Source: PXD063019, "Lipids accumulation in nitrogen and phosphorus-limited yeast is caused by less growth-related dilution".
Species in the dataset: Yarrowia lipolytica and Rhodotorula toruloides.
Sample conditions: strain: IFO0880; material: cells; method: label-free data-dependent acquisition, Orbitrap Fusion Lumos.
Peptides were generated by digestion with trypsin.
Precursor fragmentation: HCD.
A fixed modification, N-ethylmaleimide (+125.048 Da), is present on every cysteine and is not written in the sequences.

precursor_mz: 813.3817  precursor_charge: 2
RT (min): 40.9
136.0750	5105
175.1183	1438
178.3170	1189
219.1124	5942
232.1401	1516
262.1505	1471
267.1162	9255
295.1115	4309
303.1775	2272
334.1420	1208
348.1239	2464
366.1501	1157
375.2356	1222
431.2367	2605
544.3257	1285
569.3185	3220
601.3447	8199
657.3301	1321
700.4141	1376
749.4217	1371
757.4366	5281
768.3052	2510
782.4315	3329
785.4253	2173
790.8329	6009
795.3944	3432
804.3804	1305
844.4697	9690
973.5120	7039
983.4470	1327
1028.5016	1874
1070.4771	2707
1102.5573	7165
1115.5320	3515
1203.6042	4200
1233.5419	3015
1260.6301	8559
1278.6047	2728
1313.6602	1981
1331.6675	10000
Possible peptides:
1. YMAGTEESGVGLQAGR (0.99)
Matched intensity: 65%; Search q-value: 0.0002; Precursor neutral mass: 1624.749 Da
Ions assigned:
136.0750	5105 imm Y
175.1183	1438 y1
178.3170	1189 ?
219.1124	5942 ?
232.1401	1516 y2
262.1505	1471 ?
267.1162	9255 a2
295.1115	4309 b2
303.1775	2272 y3
334.1420	1208 ?
348.1239	2464 ?
366.1501	1157 b3
375.2356	1222 ?
431.2367	2605 y4
544.3257	1285 y5
569.3185	3220 ?
601.3447	8199 y6
657.3301	1321 y14-H2O^2
700.4141	1376 y7
749.4217	1371 ?
757.4366	5281 y8
768.3052	2510 ?
782.4315	3329 ?
785.4253	2173 ?
790.8329	6009 ?
795.3944	3432 ?
804.3804	1305 prec-H2O^2
844.4697	9690 y9
973.5120	7039 y10
983.4470	1327 ?
1028.5016	1874 ?
1070.4771	2707 ?
1102.5573	7165 y11
1115.5320	3515 ?
1203.6042	4200 y12
1233.5419	3015 ?
1260.6301	8559 y13
1278.6047	2728 ?
1313.6602	1981 y14-H2O
1331.6675	10000 y14